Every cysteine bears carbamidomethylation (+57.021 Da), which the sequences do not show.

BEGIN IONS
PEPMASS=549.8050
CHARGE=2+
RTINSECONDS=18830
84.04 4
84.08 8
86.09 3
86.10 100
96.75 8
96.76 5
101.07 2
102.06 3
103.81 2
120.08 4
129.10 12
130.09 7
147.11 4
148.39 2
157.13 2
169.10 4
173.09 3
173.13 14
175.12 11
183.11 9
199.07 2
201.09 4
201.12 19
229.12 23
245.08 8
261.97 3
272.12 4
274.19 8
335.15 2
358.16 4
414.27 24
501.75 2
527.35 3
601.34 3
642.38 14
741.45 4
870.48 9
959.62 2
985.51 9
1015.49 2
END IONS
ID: IDEVDLPAVK
Match confidence: 0.99
Modifications: none | Elemental formula: C49H83N11O17 | Calculated monoisotopic mass: 1097.5968 Da | Error: -1.3 ppm | Intensity explained: 68% | Observed mass: 1097.595 Da | Stretches of unproven order: I1-D2, P7-V9
Explained peaks: 84.04 [immonium E-H2O], 84.08 [immonium K-NH3], 86.10 [immonium L/I], 102.06 [immonium E], 129.10 [y1-H2O], 130.09 [y1-NH3], 147.11 [y1], 169.10 [int(PA)], 201.12 [a2], 229.12 [b2], 245.08 [int(DE)], 358.16 [b3], 414.27 [y4], 527.35 [y5], 642.38 [y6], 741.45 [y7]

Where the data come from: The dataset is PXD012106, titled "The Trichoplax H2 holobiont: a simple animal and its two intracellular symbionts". The sample is from Trichoplax sp. H2. Metaproteomics of whole Trichoplax H2 animals hosting two intracellular bacterial symbionts. Pooled samples of 10 or 30 individuals were analysed to characterise symbiont physiology. No experimental contrast between conditions is designed. Sample details: material: whole animals. Protease used: trypsin. Fragmentation by HCD; spectra measured on Q Exactive.